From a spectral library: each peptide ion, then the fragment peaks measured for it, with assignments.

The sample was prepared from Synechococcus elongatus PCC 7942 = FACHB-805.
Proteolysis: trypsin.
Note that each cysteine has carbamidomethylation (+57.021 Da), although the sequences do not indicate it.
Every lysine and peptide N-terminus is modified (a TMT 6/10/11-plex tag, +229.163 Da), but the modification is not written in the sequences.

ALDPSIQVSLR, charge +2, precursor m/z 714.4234
BEGIN PEAKS
> 110.072 56
> 112.087 5 = R-NH3 immonium
> 115.087 6
> 116.071 5
> 119.049 5
> 120.081 9
> 136.076 82
> 158.093 13 = y1-NH3+
> 173.150 7
> 175.119 54 = y1+
> 186.152 5
> 188.159 5
> 201.124 6
> 213.087 8
> 228.133 5
> 229.130 6
> 230.170 100 = cleaved tag
> 240.097 5
> 241.081 5
> 248.181 69
> 253.092 6
> 273.212 13 = a1+
> 299.678 5
> 301.117 6
> 301.208 19 = b1+
> 301.680 6
> 343.254 7
> 361.211 15
> 376.276 30
> 390.210 36
> 414.291 11 = b2+
> 426.234 7 = internal PSIQ
> 474.295 24
> 487.308 10
> 489.359 9
> 504.335 13
> 505.236 15
> 505.277 10
> 506.342 5
> 529.319 47 = b3+
> 544.327 6
> 545.325 8
> 588.426 6
> 595.849 8
> 600.354 9
> 602.354 28
> 604.830 5
> 620.260 5
> 657.410 5
> 667.397 8
> 676.487 6
> 691.298 7
> 695.390 6 = b5-H2O+
> 729.360 6
> 730.410 11
> 757.407 7
> 826.487 6 = b6+
> 859.455 11
> 899.531 79 = y8+
> 942.490 13
> 954.538 5 = b7+
> 960.504 11
> 1270.720 8
> 1273.727 9
END PEAKS
Probability: 0.99

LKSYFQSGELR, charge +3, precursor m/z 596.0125
BEGIN PEAKS
> 110.072 20
> 112.087 9 = R-NH3 immonium
> 116.071 9
> 120.081 19 = F immonium
> 136.076 7 = Y immonium
> 156.113 11
> 158.092 25 = y1-NH3+
> 173.150 8
> 175.119 79 = y1+
> 187.071 7 = internal GE
> 212.564 12
> 212.573 22
> 230.170 94 = cleaved tag
> 248.181 59
> 271.177 19 = y2-NH3+
> 274.103 7 = internal SGE
> 288.203 100 = y2+
> 315.260 13 = a1+
> 336.763 11
> 343.254 14 = b1+
> 350.760 13 = b2++
> 358.265 11
> 380.279 14
> 394.275 15 = b3++
> 461.810 40
> 464.271 7
> 474.267 8 = y4+
> 475.807 34 = b4++
> 514.829 7
> 535.345 20
> 538.969 9
> 549.342 26 = b5++
> 557.855 9
> 561.299 13 = y5+
> 563.843 99
> 590.341 6 = prec-NH3+++
> 599.375 12
> 613.371 30 = b6++
> 640.376 6
> 647.881 6 = b7-H2O++
> 656.888 16 = b7++
> 676.392 7 = b8-H2O++
> 685.397 32 = b8++
> 689.357 13 = y6+
> 722.395 15 = y10++
> 725.439 9
> 735.922 22
> 749.919 48 = b9++
> 778.933 15
> 806.451 8
> 814.453 41
> 814.953 51
> 815.455 61
> 816.457 74
> 836.427 22 = y7+
> 969.550 8
> 972.559 7
> 999.491 10 = y8+
> 1086.521 18 = y9+
> 1344.706 7
> 1469.772 12
> 1471.780 15
> 1473.777 10
> 1477.789 27
END PEAKS
Probability: 0.99

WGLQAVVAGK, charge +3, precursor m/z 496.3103
BEGIN PEAKS
> 110.072 5
> 113.116 3
> 120.081 7
> 125.108 8
> 136.076 9
> 143.118 12 = internal GL-CO
> 158.092 3
> 171.113 7 = internal GL
> 171.149 4
> 173.150 6
> 175.119 12
> 176.160 5
> 178.103 3
> 186.153 3
> 188.160 4
> 207.186 5
> 218.134 5
> 219.175 19
> 229.119 3
> 230.170 100 = cleaved tag
> 244.149 8
> 245.182 3
> 247.197 13
> 248.181 35
> 256.150 6
> 266.186 9
> 273.176 3
> 273.212 24
> 279.684 3
> 293.681 4
> 302.126 3
> 302.195 4
> 338.152 7
> 343.255 6
> 354.222 8
> 357.711 18
> 376.276 18 = y1+
> 377.204 4
> 377.238 5
> 379.238 3
> 384.174 4
> 388.255 3 = a1+
> 393.229 6
> 403.230 3
> 416.250 8 = b1+
> 424.279 4
> 433.297 80 = y2+
> 442.322 7
> 473.271 40 = b2+
> 504.335 93 = y3+
> 558.361 11 = a3+
> 586.355 64 = b3+
> 603.407 40 = y4+
> 670.433 6
> 686.420 8 = a4+
> 702.471 6 = y5+
> 714.414 84 = b4+
> 741.463 3
> 757.460 12 = a5+
> 773.505 3 = y6+
> 785.451 73 = b5+
> 837.535 4
> 856.524 4 = a6+
> 884.520 15 = b6+
END PEAKS
Probability: 0.99

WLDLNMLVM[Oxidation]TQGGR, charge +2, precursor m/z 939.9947
BEGIN PEAKS
> 110.072 32
> 112.087 5 = R-NH3 immonium
> 115.087 5
> 120.081 22
> 136.076 24
> 143.118 5
> 155.082 5
> 158.093 10 = y1-NH3+
> 159.092 5 = W immonium
> 169.097 5
> 169.134 5
> 173.150 9
> 175.119 36 = y1+
> 176.160 4
> 183.150 5
> 185.129 5
> 186.087 6
> 186.153 6
> 188.160 6
> 197.129 9
> 199.108 9
> 201.124 6
> 212.103 4
> 213.087 5
> 215.139 4
> 227.103 11
> 229.118 5
> 230.171 100 = cleaved tag
> 248.181 58
> 252.098 6
> 297.120 9
> 298.140 6
> 343.254 5
> 361.183 10
> 368.194 4
> 376.276 16
> 388.255 9 = a1+
> 396.188 7
> 416.250 17 = b1+
> 417.221 6 = y4+
> 446.245 12
> 473.329 6
> 526.236 4
> 529.335 4 = b2+
> 597.409 5
> 644.361 23 = b3+
> 657.341 9
> 871.488 12 = b5+
> 884.505 7
> 907.993 10 = prec-CH4SO++
> 908.495 40
> 1002.529 11 = b6+
> 1041.548 4
> 1115.612 6 = b7+
> 1116.616 7 = b7+ isotope
> 1171.626 12 = y11-CH4SO+
> 1286.652 5 = y12-CH4SO+
> 1287.654 8 = y12-CH4SO+ isotope
> 1399.740 4 = y13-CH4SO+
> 1400.740 7
> 1586.820 4
> 1657.847 5
> 1658.858 10
> 1660.867 12
END PEAKS
Probability: 0.99

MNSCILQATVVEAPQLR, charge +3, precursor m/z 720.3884
BEGIN PEAKS
> 110.072 17
> 112.088 6 = R-NH3 immonium
> 115.087 6
> 120.081 10
> 133.043 10 = C(cam) immonium
> 136.076 18
> 155.082 5
> 158.093 9 = y1-NH3+
> 173.128 11 = internal TV-CO
> 175.119 40 = y1+
> 200.103 7 = internal QA
> 201.124 12 = internal TV
> 226.119 20 = internal PQ
> 229.119 6 = internal VE
> 230.170 46 = cleaved tag
> 242.150 20 = internal LQ
> 248.181 57
> 266.114 6
> 281.155 6
> 281.646 6
> 283.129 9
> 283.140 17
> 290.160 8
> 301.140 6
> 307.152 12
> 339.203 8 = internal PQL
> 361.211 6 = b1+
> 361.662 6
> 372.699 9
> 376.276 10
> 418.204 9
> 474.746 6
> 475.254 12 = b2+
> 496.288 25 = y4-NH3+
> 513.314 36 = y4+
> 562.286 12 = b3+
> 567.326 8 = y5-NH3+
> 574.294 7
> 584.352 56 = y5+
> 608.371 8
> 611.869 9
> 629.844 17
> 630.345 26
> 631.308 27
> 643.891 7
> 686.887 6
> 690.859 6
> 694.321 20 = a4+
> 713.394 37 = y6+
> 722.317 100 = b4+
> 729.902 6
> 730.401 7
> 730.904 7
> 807.405 26 = a5+
> 812.463 70 = y7+
> 835.401 98 = b5+
> 873.418 6
> 911.532 24 = y8+
> 948.485 53 = b6+
> 1010.472 7
> 1012.580 28 = y9+
> 1076.544 10 = b7+
> 1083.616 23 = y10+
> 1211.675 10 = y11+
END PEAKS
Probability: 0.99

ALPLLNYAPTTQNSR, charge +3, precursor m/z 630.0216
BEGIN PEAKS
> 112.087 3 = R-NH3 immonium
> 119.049 7
> 136.076 83 = Y immonium
> 141.103 2
> 158.092 3 = y1-NH3+
> 171.113 7 = internal PT-CO
> 175.119 12 = y1+
> 181.097 3 = internal PT-H2O
> 183.149 2 = internal LP-CO
> 184.072 2
> 199.108 5 = internal PT
> 207.113 2
> 211.144 3 = internal LP
> 228.134 14 = internal LN
> 230.114 3 = internal TQ
> 230.170 8 = cleaved tag
> 248.181 6
> 250.119 8 = internal NY-CO
> 256.176 12
> 261.087 2
> 262.151 3 = y2+
> 273.212 5 = a1+
> 278.114 5 = internal NY
> 282.145 3
> 301.208 18 = b1+
> 328.204 3
> 342.141 2
> 344.156 2 = internal TQN
> 346.176 5
> 349.151 3 = internal NYA
> 359.167 5 = y3-NH3+
> 376.194 4 = y3+
> 384.192 2
> 386.296 6 = a2+
> 402.204 8 = y7++
> 413.288 2
> 414.292 74 = b2+
> 428.213 4 = internal PTTQ
> 438.271 2 = internal PLLN
> 467.355 2
> 487.226 3 = y4-NH3+
> 504.253 7 = y4+
> 507.814 5
> 511.345 9 = b3+
> 596.433 15 = a4+
> 605.300 14 = y5+
> 624.428 100 = b4+
> 706.348 18 = y6+
> 709.517 6 = a5+
> 716.332 2
> 737.512 34 = b5+
> 759.375 4
> 785.390 7 = y7-H2O+
> 786.374 7 = y7-NH3+
> 803.401 93 = y7+
> 823.561 5 = a6+
> 851.556 44 = b6+
> 857.412 2 = y8-NH3+
> 874.438 16 = y8+
> 939.184 2
> 986.624 2 = a7+
> 1014.618 2 = b7+
> 1037.501 4 = y9+
> 1151.546 3 = y10+
END PEAKS
Probability: 0.99